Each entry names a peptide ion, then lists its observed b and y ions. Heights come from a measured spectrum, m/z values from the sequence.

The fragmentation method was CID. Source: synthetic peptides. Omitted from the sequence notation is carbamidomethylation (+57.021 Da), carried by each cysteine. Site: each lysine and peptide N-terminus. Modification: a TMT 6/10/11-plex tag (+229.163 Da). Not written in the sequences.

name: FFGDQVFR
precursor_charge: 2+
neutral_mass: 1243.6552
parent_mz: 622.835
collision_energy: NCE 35
peaks:
  175.119: 10  # y1
  322.187: 20  # y2
  377.239: 130  # b1
  421.256: 20  # y3
  524.307: 80  # b2
  549.314: 890  # y4
  581.328: 60  # b3
  664.341: 10  # y5
  696.355: 1000  # b4
  721.363: 80  # y6
  824.414: 190  # b5
  868.431: 190  # y7
  923.482: 200  # b6
  1070.551: 110  # b7

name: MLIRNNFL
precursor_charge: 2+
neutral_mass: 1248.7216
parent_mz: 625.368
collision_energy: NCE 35
peaks:
  279.170: 50  # y2
  332.182: 10  # y5++
  361.211: 210  # b1
  372.244: 160  # b4++
  393.213: 30  # y3
  429.265: 120  # b5++
  445.266: 30  # y7++
  474.295: 300  # b2
  486.287: 500  # b6++
  507.256: 50  # y4
  559.821: 1000  # b7++
  587.379: 520  # b3
  663.357: 110  # y5
  743.480: 60  # b4
  776.441: 200  # y6
  857.523: 60  # b5
  889.525: 350  # y7
  971.566: 40  # b6
  1118.634: 20  # b7

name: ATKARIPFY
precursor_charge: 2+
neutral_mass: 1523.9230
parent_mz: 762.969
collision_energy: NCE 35
peaks:
  301.207: 90  # b1
  329.150: 30  # y2
  402.255: 50  # b2
  415.779: 40  # b4++
  426.202: 140  # y3
  493.829: 910  # b5++
  539.286: 80  # y4
  550.371: 380  # b6++
  562.345: 30  # y7++
  598.898: 140  # b7++
  612.869: 60  # y8++
  672.432: 1000  # b8++
  695.388: 80  # y5
  766.425: 30  # y6
  830.550: 80  # b4
  986.651: 100  # b5
  1099.735: 110  # b6
  1123.682: 80  # y7
  1224.730: 220  # y8